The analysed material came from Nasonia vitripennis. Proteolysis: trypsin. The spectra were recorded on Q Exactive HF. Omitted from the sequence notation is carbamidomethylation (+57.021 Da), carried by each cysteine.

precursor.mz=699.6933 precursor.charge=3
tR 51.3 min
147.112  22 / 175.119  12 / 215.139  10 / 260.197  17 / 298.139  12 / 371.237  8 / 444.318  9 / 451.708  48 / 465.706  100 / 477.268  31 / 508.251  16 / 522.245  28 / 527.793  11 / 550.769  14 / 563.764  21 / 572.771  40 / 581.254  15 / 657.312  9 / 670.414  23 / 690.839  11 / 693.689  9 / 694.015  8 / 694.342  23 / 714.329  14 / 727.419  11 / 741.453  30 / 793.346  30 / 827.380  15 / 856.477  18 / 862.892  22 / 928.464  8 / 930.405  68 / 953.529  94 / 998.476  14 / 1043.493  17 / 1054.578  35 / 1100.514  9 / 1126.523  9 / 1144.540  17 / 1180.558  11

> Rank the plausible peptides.
#1 SADFRSEHITPDAPEAIIK: 0.99

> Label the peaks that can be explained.
y1 (147.11); internal IT (215.14); y2 (260.20); internal APE (298.14); y4 (444.32); b8^2 (465.71); y9^2 (477.27); b9^2 (522.25); y10^2 (527.79); b10-H2O^2 (563.76); b10^2 (572.77); internal PDAPEA (581.25); y6 (670.41); precursor-H2O^3 (693.69); precursor-NH3^3 (694.02); b13^2 (714.33); y7 (741.45); b7 (793.35); b15^2 (827.38); y8 (856.48); b16^2 (862.89); b8 (930.41); y9 (953.53); b9 (1043.49); y10 (1054.58); b10-H2O (1126.52); b10 (1144.54)

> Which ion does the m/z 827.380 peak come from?
It is b15^2 at m/z 827.380: the first 15 residues (SADFRSEHITPDAPE), charge 2+.